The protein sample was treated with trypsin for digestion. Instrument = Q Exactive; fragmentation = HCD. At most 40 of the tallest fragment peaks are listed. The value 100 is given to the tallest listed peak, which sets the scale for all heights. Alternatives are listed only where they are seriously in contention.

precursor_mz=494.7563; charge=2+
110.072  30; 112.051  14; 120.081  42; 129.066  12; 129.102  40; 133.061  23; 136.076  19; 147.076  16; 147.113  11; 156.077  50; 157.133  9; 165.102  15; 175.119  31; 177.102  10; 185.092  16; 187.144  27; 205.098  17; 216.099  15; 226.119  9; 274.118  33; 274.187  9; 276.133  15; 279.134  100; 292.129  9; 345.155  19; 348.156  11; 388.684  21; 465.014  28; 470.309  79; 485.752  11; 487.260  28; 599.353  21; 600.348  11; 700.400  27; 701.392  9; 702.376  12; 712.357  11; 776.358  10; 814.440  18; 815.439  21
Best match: SSNTEPVVR
Match probability: 0.99
Modified residues: none; Theoretical neutral mass: 987.4985 Da; Matched intensity: 23%; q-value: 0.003; Precursor neutral mass: 987.498 Da
Peak labels: y(4) = 470.309, y(1) = 175.119, y(6) = 700.400, y(5) = 599.353, y(7) = 814.440, a(2) = 147.076, precursor-H2O²⁺ = 485.752, y(2) = 274.187